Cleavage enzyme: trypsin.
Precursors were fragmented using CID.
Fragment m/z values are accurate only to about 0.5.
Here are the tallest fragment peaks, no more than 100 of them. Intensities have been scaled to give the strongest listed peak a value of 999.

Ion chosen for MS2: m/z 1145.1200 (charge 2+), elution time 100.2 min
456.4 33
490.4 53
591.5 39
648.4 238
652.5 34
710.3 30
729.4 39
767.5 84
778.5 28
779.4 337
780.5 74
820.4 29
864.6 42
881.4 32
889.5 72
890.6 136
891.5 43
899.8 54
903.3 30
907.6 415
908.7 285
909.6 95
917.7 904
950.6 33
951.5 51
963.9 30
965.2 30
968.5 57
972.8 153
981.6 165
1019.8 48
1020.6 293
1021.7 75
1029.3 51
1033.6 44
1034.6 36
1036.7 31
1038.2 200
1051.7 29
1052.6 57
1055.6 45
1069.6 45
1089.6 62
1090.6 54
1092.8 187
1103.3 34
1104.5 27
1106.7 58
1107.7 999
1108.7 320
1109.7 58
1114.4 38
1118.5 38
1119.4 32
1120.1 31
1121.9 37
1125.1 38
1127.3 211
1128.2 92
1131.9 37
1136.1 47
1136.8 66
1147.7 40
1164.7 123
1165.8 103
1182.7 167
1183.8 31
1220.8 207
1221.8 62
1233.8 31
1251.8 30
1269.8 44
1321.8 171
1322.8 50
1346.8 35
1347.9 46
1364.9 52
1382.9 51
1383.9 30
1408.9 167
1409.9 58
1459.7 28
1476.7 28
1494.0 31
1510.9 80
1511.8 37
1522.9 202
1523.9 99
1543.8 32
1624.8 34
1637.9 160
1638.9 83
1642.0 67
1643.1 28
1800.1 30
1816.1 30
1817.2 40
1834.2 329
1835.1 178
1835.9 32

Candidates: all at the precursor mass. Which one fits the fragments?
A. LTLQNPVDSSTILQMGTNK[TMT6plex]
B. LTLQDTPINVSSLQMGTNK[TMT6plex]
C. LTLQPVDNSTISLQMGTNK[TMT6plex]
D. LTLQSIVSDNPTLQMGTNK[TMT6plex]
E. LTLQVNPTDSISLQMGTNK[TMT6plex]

LTLQPVDNSTISLQMGTNK[TMT6plex] (C).

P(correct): 99%
Peaks accounted for:
mz,ion
456.4,b4
490.4,y2
591.5,y3
648.4,y4
652.5,b6
767.5,b7
779.4,y5
780.5,y5 iso1
864.6,b8-NH3
881.4,b8
889.5,y6-H2O
890.6,y6-NH3
891.5,y6-NH3 iso1
907.6,y6
908.7,y6 iso1
917.7,y15^2+
950.6,b9-H2O
951.5,b9-NH3
968.5,b9
972.8,y16-H2O^2+
981.6,y16^2+
1020.6,y7
1021.7,y7 iso1
1038.2,y17^2+
1051.7,b10-H2O
1052.6,b10-NH3
1069.6,b10
1089.6,y8-H2O
1107.7,y8
1108.7,y8 iso1
1164.7,b11-H2O
1165.8,b11-H2O iso1
1182.7,b11
1183.8,b11 iso1
1220.8,y9
1221.8,y9 iso1
1251.8,b12-H2O
1269.8,b12
1321.8,y10
1322.8,y10 iso1
1364.9,b13-H2O
1382.9,b13
1383.9,b13 iso1
1408.9,y11
1409.9,y11 iso1
1510.9,b14
1511.8,b14 iso1
1522.9,y12
1523.9,y12 iso1
1624.8,b15-NH3
1637.9,y13
1638.9,y13 iso1
1642.0,b15
1643.1,b15 iso1
1800.1,b17
1816.1,y15-H2O
1834.2,y15
1835.1,y15 iso1